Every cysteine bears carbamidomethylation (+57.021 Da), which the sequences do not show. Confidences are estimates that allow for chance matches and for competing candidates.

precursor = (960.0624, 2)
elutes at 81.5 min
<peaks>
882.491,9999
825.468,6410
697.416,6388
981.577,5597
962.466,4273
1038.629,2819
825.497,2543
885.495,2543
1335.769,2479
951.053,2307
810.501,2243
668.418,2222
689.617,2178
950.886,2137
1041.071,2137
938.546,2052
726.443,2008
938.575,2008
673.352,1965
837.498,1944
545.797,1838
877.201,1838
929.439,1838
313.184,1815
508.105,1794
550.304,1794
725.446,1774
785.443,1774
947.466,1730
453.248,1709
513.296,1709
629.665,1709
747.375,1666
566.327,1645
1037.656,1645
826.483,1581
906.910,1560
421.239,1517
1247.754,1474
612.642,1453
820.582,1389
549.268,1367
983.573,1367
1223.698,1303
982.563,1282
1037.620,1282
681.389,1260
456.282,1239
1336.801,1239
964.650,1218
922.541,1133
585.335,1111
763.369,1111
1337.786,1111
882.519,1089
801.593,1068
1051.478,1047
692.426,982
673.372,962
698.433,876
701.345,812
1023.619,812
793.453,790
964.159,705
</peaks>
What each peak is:
785.443	y(7)
882.491	y(8)
981.577	y(9)
1335.769	y(12)
313.184	b(3)
697.416	b(7)
825.468	b(8)
938.575	b(9)
1037.620	b(10)
1247.754	b(12)
453.248	b(5)-H2O
566.327	b(6)-H2O
951.053	parent-H2O 2+
Rank 1: QLAGTLLQLVPIPAESLR
Confidence: 85%
Lower-ranked matches: LQAGTLLQLVPIPAESLR, probability 5%
PTMs: none | Theoretical neutral mass: 1918.1251 Da | Bond coverage: 8 of 17 | Residues the ladder does not order: Q1-A3, G4-L6, P13-R18

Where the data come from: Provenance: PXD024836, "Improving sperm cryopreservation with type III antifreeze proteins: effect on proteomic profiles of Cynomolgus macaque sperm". The sample: organism: Macaca fascicularis; material: sperm. Cleaved with trypsin. Measured on timsTOF Pro.